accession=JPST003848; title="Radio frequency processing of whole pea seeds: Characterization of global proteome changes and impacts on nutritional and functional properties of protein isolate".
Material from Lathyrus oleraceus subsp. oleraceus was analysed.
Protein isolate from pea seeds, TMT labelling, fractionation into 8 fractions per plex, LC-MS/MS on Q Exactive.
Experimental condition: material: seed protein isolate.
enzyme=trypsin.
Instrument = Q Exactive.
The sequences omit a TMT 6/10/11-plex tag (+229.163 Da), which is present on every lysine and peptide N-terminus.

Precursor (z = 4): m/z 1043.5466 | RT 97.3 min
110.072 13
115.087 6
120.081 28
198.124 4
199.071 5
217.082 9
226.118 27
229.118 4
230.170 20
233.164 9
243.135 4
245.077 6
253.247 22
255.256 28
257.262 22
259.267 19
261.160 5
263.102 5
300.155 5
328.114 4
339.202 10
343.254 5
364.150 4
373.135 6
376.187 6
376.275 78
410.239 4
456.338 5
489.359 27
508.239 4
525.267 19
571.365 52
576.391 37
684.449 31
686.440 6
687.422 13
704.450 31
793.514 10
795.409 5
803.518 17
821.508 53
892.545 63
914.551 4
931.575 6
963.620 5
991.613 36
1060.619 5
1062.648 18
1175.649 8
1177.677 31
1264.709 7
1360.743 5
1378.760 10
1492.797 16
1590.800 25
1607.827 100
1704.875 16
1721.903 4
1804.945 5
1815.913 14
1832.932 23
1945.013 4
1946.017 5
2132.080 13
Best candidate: LLNLHAVADSNNDPQLADFIESEFLDEQVQSIK
P(correct): 0.90
Theoretical neutral mass: 4170.1527 Da; Precursor mass error: +1.1 ppm; Bond coverage: 10 of 32; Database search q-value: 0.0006; Stretches of unproven order: N3-L25
Assigned peaks: 376.275 [y1], 576.391 [y3], 704.450 [y4], 120.081 [immonium F], 489.359 [y2], 230.170 [cleaved tag], 525.267 [int. PQLAD], 803.518 [y5], 687.422 [y4-17], 110.072 [immonium H], 339.202 [int. PQL], 1175.649 [y8], 376.187 [int. DFI], 373.135 [int. DEQ], 931.575 [y6], 686.440 [y4-18], 1060.619 [y7], 343.254 [b1], 456.338 [b2], 1360.743 [b11-17], 795.409 [b13-17^2], 300.155 [int. LAD], 410.239 [int. PQLA], 364.150 [int. SEF], 914.551 [y6-17]